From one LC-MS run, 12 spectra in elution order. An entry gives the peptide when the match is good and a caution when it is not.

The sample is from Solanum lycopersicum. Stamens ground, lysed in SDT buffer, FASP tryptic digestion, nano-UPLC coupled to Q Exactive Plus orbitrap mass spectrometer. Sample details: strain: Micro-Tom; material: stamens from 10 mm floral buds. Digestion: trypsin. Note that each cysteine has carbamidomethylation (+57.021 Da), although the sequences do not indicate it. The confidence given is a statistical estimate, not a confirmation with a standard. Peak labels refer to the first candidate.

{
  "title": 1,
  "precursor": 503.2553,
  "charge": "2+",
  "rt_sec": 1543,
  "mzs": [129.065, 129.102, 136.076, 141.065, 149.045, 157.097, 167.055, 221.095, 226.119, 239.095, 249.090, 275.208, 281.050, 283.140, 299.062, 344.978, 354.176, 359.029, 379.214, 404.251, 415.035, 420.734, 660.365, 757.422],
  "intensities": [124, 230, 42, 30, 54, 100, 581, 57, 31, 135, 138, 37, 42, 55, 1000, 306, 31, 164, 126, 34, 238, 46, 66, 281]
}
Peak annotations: 129.102 (y1-H2O) | 221.095 (a2) | 249.090 (b2) | 379.214 (y8^2) | 404.251 (y4) | 420.734 (y9-H2O^2) | 660.365 (y7) | 757.422 (y8)
Interpretation: M(ox)TPGQASLGK
ID confidence: 80%
Next best: other - 20%

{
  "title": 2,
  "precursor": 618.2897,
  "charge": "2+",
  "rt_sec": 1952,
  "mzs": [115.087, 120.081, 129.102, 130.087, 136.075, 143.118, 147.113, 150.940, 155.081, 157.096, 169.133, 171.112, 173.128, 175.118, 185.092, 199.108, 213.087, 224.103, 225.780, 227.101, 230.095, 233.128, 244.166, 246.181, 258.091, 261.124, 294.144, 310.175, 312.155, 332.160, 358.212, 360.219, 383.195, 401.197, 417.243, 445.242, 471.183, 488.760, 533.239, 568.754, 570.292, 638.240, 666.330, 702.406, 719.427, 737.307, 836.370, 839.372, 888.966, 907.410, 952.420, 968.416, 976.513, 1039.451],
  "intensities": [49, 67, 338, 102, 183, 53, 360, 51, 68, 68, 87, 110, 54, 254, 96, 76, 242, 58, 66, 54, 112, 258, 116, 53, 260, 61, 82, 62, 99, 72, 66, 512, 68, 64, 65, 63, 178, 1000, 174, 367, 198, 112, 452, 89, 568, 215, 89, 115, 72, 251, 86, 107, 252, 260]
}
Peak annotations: 129.102 (y1-H2O) | 130.087 (y1-NH3) | 136.075 (imm. Y) | 147.113 (y1) | 169.133 (a2) | 246.181 (y2) | 471.183 (int PSGND) | 568.754 (y10^2) | 666.330 (y5) | 952.420 (y8) | 1039.451 (y9)
Interpretation: VPSGNDPCYVK
ID confidence: 95%
Organism: Solanum lycopersicum

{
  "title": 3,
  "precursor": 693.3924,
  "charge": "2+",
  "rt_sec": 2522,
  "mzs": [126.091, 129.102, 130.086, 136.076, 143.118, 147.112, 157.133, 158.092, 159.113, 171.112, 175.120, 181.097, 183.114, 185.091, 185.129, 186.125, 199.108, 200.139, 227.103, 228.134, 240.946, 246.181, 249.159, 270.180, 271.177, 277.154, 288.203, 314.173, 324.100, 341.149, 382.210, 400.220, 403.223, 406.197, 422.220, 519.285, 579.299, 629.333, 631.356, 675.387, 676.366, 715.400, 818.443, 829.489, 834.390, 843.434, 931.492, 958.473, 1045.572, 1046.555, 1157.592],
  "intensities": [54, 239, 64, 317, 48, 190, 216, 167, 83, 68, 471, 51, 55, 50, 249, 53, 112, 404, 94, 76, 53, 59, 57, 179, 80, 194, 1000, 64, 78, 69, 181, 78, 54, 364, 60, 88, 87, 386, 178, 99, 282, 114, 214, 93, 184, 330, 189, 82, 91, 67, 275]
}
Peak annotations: no ion series assigned
Interpretation: unidentified

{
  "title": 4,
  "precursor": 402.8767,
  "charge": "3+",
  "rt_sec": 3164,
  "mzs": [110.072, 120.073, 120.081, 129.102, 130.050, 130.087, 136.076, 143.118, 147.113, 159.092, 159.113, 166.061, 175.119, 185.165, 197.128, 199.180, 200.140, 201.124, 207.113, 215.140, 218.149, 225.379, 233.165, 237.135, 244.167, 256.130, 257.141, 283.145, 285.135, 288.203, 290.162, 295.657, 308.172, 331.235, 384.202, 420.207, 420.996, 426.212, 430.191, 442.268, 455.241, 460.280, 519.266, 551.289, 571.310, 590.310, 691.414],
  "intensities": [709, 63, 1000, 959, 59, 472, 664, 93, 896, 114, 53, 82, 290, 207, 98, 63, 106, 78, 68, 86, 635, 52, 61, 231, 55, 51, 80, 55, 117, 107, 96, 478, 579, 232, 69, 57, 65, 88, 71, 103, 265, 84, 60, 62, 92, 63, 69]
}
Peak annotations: 110.072 (imm. H) | 120.081 (imm. F) | 129.102 (y1-H2O) | 130.087 (y1-NH3) | 136.076 (imm. Y) | 143.118 (a2) | 147.113 (y1) | 200.140 (y2-H2O) | 201.124 (y2-NH3) | 218.149 (y2) | 237.135 (int VH) | 257.141 (int HF-CO) | 285.135 (int HF) | 290.162 (b3-H2O) | 308.172 (b3) | 331.235 (y3) | 384.202 (int VHF) | 442.268 (y4-H2O) | 455.241 (b4) | 460.280 (y4) | 571.310 (y5-H2O)
Interpretation: AVHFYEELAK
ID confidence: 98%

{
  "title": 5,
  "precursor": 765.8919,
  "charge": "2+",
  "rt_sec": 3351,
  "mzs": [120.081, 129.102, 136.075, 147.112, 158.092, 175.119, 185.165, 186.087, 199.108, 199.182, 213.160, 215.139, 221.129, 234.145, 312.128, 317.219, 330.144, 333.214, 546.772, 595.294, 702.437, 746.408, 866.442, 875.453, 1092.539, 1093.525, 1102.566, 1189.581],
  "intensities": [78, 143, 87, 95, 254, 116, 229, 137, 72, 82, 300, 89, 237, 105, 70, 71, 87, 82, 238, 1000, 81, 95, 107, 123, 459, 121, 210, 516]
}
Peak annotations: 129.102 (y1-H2O) | 147.112 (y1) | 158.092 (a2) | 186.087 (b2) | 234.145 (y2) | 312.128 (b4-H2O) | 330.144 (b4) | 333.214 (y3) | 746.408 (y7) | 875.453 (y8) | 1102.566 (y10)
Interpretation: NASGVNLEDANLVSK
ID confidence: 99%
Organism: Solanum lycopersicum

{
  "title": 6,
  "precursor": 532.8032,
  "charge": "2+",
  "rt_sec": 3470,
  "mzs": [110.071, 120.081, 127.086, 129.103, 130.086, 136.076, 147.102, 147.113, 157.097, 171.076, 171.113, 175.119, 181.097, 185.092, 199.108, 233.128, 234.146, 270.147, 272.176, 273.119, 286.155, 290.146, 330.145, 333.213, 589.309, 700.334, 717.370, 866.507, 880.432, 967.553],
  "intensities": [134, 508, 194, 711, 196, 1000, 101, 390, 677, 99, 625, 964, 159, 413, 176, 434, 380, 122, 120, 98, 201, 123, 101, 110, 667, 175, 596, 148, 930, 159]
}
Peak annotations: 120.081 (imm. F) | 129.103 (y1-H2O) | 130.086 (y1-NH3) | 147.113 (y1) | 171.113 (a2) | 181.097 (b2-H2O) | 199.108 (b2) | 234.146 (y2) | 333.213 (y3) | 866.507 (y8) | 967.553 (y9)
Interpretation: PTSSLFVVSK
ID confidence: 95%
Organism: Solanum lycopersicum

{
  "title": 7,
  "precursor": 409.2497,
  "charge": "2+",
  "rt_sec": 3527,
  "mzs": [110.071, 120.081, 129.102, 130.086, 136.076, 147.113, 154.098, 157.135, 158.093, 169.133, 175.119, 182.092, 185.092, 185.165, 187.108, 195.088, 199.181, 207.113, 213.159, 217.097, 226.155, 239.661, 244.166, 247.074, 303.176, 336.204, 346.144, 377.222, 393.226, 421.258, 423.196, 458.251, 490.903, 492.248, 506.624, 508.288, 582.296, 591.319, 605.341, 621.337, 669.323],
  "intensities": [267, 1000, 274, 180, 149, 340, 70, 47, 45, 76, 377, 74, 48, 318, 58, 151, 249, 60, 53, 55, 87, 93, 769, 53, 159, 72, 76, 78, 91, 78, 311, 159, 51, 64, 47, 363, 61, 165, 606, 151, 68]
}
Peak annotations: 120.081 (imm. F) | 158.093 (y1-NH3) | 175.119 (y1) | 185.092 (int PS) | 185.165 (a2) | 213.159 (b2) | 303.176 (y5^2) | 421.258 (y3) | 508.288 (y4) | 605.341 (y5)
Interpretation: VLPSFVR
ID confidence: 65%
Next best: other - 35%

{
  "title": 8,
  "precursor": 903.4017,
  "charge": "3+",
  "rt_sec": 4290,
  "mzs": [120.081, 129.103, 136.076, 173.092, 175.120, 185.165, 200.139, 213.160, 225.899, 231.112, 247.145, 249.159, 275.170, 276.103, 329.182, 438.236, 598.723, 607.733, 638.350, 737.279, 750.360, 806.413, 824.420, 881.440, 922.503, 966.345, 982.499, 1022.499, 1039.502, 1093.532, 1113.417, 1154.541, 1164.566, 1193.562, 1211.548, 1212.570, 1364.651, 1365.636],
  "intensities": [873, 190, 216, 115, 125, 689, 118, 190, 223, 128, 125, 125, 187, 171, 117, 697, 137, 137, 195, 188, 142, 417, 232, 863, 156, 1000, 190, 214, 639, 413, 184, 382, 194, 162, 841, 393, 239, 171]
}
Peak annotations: no ion series assigned
Interpretation: no reliable match

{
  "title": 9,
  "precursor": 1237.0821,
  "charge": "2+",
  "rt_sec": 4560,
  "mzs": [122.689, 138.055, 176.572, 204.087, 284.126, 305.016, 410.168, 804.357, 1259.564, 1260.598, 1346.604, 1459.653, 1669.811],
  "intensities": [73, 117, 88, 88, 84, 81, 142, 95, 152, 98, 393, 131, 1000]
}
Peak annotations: no ion series assigned
Interpretation: unknown

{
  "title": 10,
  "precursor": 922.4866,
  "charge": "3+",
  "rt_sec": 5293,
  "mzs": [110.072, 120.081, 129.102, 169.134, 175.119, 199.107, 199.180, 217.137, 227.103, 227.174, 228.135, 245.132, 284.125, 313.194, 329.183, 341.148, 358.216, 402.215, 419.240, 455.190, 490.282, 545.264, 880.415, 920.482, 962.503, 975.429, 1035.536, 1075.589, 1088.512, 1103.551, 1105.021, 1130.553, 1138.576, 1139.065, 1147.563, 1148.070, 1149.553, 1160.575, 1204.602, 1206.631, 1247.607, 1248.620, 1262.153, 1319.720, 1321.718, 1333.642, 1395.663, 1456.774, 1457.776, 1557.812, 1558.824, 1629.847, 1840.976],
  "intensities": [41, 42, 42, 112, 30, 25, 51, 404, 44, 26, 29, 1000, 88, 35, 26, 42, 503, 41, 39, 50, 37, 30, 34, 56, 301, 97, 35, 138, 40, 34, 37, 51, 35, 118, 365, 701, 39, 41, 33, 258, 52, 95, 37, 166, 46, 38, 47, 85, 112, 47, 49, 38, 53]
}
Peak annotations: no ion series assigned
Interpretation: unidentified

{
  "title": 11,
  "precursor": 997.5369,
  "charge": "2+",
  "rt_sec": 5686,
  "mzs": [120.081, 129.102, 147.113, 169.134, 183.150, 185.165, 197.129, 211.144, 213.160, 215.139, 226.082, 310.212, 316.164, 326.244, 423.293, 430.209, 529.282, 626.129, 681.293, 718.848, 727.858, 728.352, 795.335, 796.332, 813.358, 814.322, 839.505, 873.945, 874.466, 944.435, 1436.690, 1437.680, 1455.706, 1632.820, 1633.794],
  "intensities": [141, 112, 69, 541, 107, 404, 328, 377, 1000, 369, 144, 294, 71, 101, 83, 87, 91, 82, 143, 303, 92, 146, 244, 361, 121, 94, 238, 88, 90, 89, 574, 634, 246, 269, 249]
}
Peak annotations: no ion series assigned
Interpretation: no peptide assigned

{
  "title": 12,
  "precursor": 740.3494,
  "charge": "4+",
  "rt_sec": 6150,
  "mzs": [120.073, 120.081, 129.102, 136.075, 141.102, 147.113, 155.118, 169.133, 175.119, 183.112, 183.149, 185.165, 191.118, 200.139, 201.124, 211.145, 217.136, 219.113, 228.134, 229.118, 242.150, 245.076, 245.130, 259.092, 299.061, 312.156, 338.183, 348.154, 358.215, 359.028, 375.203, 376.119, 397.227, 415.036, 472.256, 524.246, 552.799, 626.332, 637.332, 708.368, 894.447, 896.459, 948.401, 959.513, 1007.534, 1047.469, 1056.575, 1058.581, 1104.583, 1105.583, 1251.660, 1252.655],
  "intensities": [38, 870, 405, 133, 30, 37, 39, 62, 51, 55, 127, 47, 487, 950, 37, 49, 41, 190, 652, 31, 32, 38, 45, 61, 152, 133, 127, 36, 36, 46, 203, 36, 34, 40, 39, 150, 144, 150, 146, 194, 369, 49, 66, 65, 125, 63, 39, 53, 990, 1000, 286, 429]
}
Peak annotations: no ion series assigned
Interpretation: unidentified
Seems to contain ions of: NIFPIWALGEYR (2+), giving 175.119 (y1) | 228.134 (b2) | 338.183 (y2) | 375.203 (b3) | 472.256 (b4) | 524.246 (y4) | 637.332 (y5) | 708.368 (y6) | 894.447 (y7) | 1007.534 (y8) | 1104.583 (y9) | 1251.660 (y10)